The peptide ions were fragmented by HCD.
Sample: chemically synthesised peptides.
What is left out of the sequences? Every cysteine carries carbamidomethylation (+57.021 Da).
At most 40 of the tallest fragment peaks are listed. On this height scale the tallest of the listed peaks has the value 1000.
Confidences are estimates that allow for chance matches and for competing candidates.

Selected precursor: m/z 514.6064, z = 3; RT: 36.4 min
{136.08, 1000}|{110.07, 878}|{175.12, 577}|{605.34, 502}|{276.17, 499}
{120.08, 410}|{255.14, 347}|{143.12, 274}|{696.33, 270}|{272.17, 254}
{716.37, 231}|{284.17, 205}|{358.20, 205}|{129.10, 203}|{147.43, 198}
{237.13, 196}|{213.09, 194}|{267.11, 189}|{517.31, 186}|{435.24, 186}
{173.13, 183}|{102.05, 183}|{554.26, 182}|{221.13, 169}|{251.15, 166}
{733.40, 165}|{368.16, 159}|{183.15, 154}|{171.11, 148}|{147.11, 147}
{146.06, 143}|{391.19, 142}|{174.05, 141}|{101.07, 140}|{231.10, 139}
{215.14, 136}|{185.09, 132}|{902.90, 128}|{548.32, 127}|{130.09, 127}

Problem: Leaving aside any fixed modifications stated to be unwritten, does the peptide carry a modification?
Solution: No.

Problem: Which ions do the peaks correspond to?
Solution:
mz,ion
175.12,y1
272.17,y2
435.24,y3
548.32,y4
605.34,y5
733.40,y6
237.13,b2
696.33,b7
255.14,y2-NH3
716.37,y6-NH3
143.12,int. GL-CO
171.11,int. GL
101.07,immonium Q
110.07,immonium H
136.08,immonium Y

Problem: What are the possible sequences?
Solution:
#1 VHTSVDGLQGIYPR | 99%